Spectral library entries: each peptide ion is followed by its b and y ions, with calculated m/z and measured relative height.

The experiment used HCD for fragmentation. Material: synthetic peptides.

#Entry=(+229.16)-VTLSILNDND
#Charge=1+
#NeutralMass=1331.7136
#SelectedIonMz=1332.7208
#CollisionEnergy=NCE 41
#mass,rel_int,annotation
430.286,100,b2
630.402,94,b4
329.239,87,b1
543.370,70,b3
743.486,10,b5

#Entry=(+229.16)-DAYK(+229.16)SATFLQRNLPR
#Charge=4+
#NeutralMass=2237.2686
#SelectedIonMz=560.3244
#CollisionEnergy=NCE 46
#mass,rel_int,annotation
175.119,100,y1
272.172,80,y2
345.197,77,b1
416.234,74,b2
598.340,70,b7²⁺
547.816,65,b6²⁺
512.297,63,b5²⁺
468.781,61,b4²⁺
499.299,50,y4
579.298,36,b3
385.256,30,y3
671.874,21,b8²⁺
580.666,14,b11³⁺
608.352,11,y10²⁺
632.034,10,y14³⁺
651.867,8,y11²⁺
618.681,7,b12³⁺
328.204,6,y5²⁺
572.833,6,y9²⁺
728.416,6,b9²⁺
792.445,6,b10²⁺
870.496,6,b11²⁺
392.233,4,y6²⁺
522.309,4,y8²⁺
688.726,4,b14³⁺
927.517,4,b12²⁺
448.775,3,y7²⁺
193.132,2,y3²⁺
656.375,2,b13³⁺
1144.659,2,y9
1302.728,2,y11

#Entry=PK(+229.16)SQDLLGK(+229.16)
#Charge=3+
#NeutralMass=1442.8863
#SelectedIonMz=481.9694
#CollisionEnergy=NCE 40
#mass,rel_int,annotation
433.297,100,y2
376.276,57,y1
546.381,55,y3
393.221,26,b5²⁺
785.435,18,b5
455.318,17,b2
659.465,12,y4
774.492,11,y5
542.350,9,b3
271.679,8,b3²⁺
335.708,7,b4²⁺
670.409,7,b4
228.163,6,b2²⁺
898.520,2,b6

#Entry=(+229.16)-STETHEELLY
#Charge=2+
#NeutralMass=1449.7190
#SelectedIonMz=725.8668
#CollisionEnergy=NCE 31
#mass,rel_int,annotation
522.246,100,b7²⁺
578.788,34,b8²⁺
457.724,29,b6²⁺
393.203,12,b5²⁺
648.340,12,b4
547.292,6,b3
785.399,5,b5
635.330,4,b9²⁺
1043.484,3,b7
914.442,2,b6
295.165,1,y2
1156.568,1,b8

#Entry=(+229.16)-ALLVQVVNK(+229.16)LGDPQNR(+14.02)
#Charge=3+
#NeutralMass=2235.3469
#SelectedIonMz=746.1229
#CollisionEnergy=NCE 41
#mass,rel_int,annotation
528.289,100,y4
527.375,28,b3
414.291,23,b2
301.207,22,b1
626.444,16,b4
754.502,15,b5
189.135,14,y1
855.040,11,b12²⁺
853.571,6,b6
712.474,3,b9²⁺
952.639,3,b7
700.337,2,y6
769.016,2,b10²⁺
813.421,2,y7
303.178,1,y2
642.865,1,y9²⁺
692.399,1,y10²⁺
797.526,1,b11²⁺
1284.722,1,y9

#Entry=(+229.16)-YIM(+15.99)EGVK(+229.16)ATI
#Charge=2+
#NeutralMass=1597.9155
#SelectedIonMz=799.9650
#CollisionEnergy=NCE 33
#mass,rel_int,annotation
393.234,100,b1
683.894,58,b8²⁺
506.318,56,b2
734.418,56,b9²⁺
817.534,47,y6
648.375,42,b7²⁺
661.445,37,y4
946.577,22,y7
782.396,19,b4
1093.612,17,y8
653.353,13,b3
1206.697,13,y9
938.485,9,b6
760.513,8,y5
233.150,4,y2
839.417,4,b5

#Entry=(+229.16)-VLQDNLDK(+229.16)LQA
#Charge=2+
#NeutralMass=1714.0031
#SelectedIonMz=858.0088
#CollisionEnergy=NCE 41
#mass,rel_int,annotation
329.239,100,b1
685.408,63,b4
688.456,54,y4
1027.562,53,b7
442.323,51,b2
799.451,33,b5
570.381,25,b3
692.914,23,b8²⁺
803.482,15,y5
1030.609,15,y7
912.535,13,b6
813.485,10,b10²⁺
1386.779,9,y10
1145.636,8,y8
749.456,7,b9²⁺
916.567,7,y6
1273.695,4,y9
218.114,1,y2

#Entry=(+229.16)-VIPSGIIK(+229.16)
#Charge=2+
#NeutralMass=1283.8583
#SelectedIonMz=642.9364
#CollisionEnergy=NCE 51
#mass,rel_int,annotation
329.239,100,b1
376.276,33,y1
442.323,20,b2
489.360,18,y2
330.236,13,y4²⁺
843.550,6,y6
746.497,5,y5
659.465,4,y4
683.429,4,b5
602.444,2,y3
626.407,2,b4
796.513,1,b6

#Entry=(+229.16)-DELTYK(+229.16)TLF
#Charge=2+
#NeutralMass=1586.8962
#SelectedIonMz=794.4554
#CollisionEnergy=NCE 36
#mass,rel_int,annotation
655.374,100,b7²⁺
474.240,96,b2
604.850,93,b6²⁺
688.371,78,b4
345.197,76,b1
587.324,67,b3
711.916,67,b8²⁺
851.435,46,b5
737.476,44,y4
1001.587,44,y6
900.539,40,y5
1114.671,28,y7
1243.714,26,y8
1208.693,3,b6
166.086,2,y1
279.170,2,y2